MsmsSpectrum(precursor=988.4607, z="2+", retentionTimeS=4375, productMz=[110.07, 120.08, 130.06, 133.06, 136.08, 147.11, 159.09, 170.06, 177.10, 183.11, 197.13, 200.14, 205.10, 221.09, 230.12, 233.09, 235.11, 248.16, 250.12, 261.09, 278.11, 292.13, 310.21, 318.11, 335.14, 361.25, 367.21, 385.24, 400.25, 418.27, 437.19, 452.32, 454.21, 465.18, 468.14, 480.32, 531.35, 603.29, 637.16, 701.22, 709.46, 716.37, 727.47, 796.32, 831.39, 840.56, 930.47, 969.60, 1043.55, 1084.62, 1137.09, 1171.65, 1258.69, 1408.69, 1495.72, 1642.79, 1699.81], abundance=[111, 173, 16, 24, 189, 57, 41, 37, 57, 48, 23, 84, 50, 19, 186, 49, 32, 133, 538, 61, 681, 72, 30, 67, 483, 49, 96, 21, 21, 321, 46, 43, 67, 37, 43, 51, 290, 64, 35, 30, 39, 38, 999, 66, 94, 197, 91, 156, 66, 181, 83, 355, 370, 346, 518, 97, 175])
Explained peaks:
- 147.11: y1
- 248.16: y2
- 361.25: y3
- 418.27: y4
- 531.35: y5
- 727.47: y7
- 840.56: y8
- 969.60: y9
- 1084.62: y10
- 1171.65: y11
- 1258.69: y12
- 278.11: b2
- 335.14: b3
- 400.25: y4-H2O
- 709.46: y7-H2O
- 261.09: b2-NH3
- 318.11: b3-NH3
- 465.18: b4-NH3
- 250.12: a2
- 177.10: int GF-CO
- 197.13: int PV
- 205.10: int GF
- 221.09: int YG
- 235.11: int FS
- 292.13: int GFS
- 310.21: int LPV
- 480.32: int PVLGL
- 120.08: F immonium
- 136.08: Y immonium
Proposed peptide: NYGFSC(+45.99)SSDELPVLGLTK, almost certain
Chemical formula: C86H134N20O29S2; Precursor mass error: +0.1 ppm; Matched intensity: 69%; Cleavages seen: 13 of 17; Source protein: Galectin-3-binding protein (LGALS3BP, Q08380); Species: Homo sapiens

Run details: This one is from Homo sapiens. Sample conditions: material: amniotic fluid. Digest: trypsin. Spectra from Orbitrap Exploris 480.